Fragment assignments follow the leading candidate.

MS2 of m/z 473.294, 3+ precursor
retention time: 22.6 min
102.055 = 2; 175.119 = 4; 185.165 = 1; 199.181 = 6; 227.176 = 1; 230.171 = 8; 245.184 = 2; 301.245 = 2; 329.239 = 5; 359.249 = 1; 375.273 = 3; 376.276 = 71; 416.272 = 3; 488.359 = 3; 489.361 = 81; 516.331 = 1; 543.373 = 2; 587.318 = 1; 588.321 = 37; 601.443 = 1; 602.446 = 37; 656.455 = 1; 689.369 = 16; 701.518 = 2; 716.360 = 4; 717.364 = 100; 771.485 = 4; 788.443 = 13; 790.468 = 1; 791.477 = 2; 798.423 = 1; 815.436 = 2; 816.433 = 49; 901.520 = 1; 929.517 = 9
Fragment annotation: b5 (717.364), y2 (489.361), y1 (376.276), b6 (816.433), y3 (602.446), b4 (588.321), a5 (689.369), b7 (929.517), intact tag (230.171), internal-LI-CO (199.181), b1 (329.239), b2 (416.272), y2 2+ (245.184), E immonium (102.055), y4 (701.518), a1 (301.245), internal-LI (227.176), b6-H2O (798.423), y1-NH3 (359.249), a7 (901.520)
Likeliest peptide: [+229.1629]-VSGDEVLIK[+229.1629]
Probability: 99%
Other possibilities: nothing close
Modifications: a TMT 6/10/11-plex tag on the N-terminus and a TMT 6/10/11-plex tag on K9
Calculated monoisotopic mass: 1416.8594 Da
Intensity explained: 91%
Backbone bonds with an ion: 7 of 8
Neutral mass: 1416.860 Da
Termini: one end was not made by the enzyme
Residues whose order the peaks leave open: G3-D4

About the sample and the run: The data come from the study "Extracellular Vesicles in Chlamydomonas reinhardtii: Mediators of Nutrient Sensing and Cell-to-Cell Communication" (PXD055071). Sample source (organism): Chlamydomonas reinhardtii. Sample conditions: material: extracellular vesicles from culture medium. Enzymatic digestion was performed using trypsin. Which instrument and fragmentation? Orbitrap Fusion and HCD.